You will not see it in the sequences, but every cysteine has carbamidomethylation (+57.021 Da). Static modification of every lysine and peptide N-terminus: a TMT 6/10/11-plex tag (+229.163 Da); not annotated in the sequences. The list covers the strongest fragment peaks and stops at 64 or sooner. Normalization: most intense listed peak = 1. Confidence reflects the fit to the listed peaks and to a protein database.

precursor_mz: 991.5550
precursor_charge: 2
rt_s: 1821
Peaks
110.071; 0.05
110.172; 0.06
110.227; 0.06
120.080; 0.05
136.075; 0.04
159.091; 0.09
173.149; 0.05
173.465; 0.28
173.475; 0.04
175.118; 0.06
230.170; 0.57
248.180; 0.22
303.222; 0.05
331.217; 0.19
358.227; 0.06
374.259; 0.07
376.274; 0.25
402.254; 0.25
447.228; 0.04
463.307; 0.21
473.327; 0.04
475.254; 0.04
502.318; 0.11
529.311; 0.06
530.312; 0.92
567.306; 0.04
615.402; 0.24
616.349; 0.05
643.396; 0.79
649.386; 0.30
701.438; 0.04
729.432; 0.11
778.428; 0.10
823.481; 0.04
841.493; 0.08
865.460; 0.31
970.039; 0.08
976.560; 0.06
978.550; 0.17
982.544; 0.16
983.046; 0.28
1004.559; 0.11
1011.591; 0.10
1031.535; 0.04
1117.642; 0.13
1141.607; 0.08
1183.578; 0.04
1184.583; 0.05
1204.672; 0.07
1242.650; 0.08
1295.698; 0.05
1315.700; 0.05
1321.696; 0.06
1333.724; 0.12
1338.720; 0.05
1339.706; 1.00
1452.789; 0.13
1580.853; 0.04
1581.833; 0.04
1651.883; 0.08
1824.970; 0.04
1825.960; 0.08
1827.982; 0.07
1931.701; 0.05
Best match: TAQLPTYLSEWSK (99%)
Molecular formula: C86[13C]8H146N18[15N]2O26 | Calculated monoisotopic mass: 1981.0926 Da | Precursor mass error: +1.4 ppm | Matched intensity: 79% | Backbone bonds with an ion: 12 of 12 | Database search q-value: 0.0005 | From protein: Putative chromatin structure remodeling complex protein (CTHT_0037900, G0S882) | Location: 656-668 | Protein's organism: Chaetomium thermophilum | Stretches of unproven order: none
Annotation:
mz,ion
376.27,y1
463.31,y2
649.39,y3
778.43,y4
865.46,y5
978.55,y6
1141.61,y7
1242.65,y8
1339.71,y9
1452.79,y10
1580.85,y11
1651.88,y12
331.22,b1
402.25,b2
530.31,b3
643.40,b4
841.49,b6
1004.56,b7
1117.64,b8
1204.67,b9
1333.72,b10
1321.70,y9-H2O
823.48,b6-H2O
1315.70,b10-H2O
303.22,a1
374.26,a2
502.32,a3
615.40,a4
976.56,a7
982.54,prec-H2O++
983.05,prec-NH3++
475.25,int. LPTY
136.08,imm(Y)
159.09,imm(W)
230.17,whole tag

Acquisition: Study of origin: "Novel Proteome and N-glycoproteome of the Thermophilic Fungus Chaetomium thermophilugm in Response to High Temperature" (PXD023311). Derived from Thermochaetoides thermophila. enzyme=trypsin. Fragmentation was carried out by HCD, with Q Exactive Plus as the instrument.